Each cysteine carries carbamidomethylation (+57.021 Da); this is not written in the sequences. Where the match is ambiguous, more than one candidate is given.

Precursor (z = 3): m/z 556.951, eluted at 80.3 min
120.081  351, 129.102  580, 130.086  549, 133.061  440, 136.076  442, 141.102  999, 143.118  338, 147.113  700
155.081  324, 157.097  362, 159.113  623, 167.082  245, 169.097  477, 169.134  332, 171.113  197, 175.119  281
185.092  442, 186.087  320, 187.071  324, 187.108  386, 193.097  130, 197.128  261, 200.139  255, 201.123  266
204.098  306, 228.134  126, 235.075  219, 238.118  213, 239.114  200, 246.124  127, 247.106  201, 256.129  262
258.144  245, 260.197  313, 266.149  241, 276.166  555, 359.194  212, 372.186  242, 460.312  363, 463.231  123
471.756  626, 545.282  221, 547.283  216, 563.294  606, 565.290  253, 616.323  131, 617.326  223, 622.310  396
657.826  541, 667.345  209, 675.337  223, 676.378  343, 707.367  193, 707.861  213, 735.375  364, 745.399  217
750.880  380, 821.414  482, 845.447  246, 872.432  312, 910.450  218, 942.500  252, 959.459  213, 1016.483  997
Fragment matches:
129.102  y1-H2O
130.086  y1-NH3
141.102  a2
147.113  y1
169.097  b2
228.134  a3
238.118  b3-H2O
256.129  b3
258.144  SVA internal
260.197  y2
372.186  SVAN internal
460.312  y4
565.290  y10++
622.310  y11++
657.826  y12++
707.367  y13++
735.375  y6
750.880  y14++
872.432  y7
959.459  y8
1016.483  y9
First choice: APSVANIGSHCDLSLK
Certainty: almost certain, 99%
Modifications: only the fixed ones
Chemical formula: C70H117N21O24S
Calculated monoisotopic mass: 1667.8301 Da
Matched intensity: 40%
Backbone bonds with an ion: 12 of 15
Organism: Mus musculus
Observed mass: 1667.831 Da
Order not fixed by the main ion series: A1-P2, C11-D12, L13-S14

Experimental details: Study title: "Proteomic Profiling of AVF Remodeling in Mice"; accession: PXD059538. The sample material stems from Mus musculus. Conditions of this sample: material: inferior vena cava tissue; time: postoperative day 7. The proteins underwent trypsin digestion. Instrument used: Q Exactive HF.